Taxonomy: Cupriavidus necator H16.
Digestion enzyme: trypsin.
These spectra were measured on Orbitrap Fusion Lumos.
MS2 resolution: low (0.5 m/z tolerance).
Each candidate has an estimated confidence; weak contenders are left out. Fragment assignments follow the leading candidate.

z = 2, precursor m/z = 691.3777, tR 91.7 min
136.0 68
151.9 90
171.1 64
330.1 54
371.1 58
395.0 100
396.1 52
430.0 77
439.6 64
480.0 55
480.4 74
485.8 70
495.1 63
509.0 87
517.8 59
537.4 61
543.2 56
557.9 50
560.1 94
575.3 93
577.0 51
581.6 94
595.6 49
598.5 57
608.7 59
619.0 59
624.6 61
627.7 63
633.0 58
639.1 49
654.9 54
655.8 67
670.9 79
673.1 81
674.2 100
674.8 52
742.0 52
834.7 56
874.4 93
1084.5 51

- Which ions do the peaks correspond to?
  imm Y (136.0); b4 (395.0); y4 (575.3); y5 (674.2); y7 (874.4); y9 (1084.5)

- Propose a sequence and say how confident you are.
  (-17.03)-QADPLSLVHYKK, probability 99%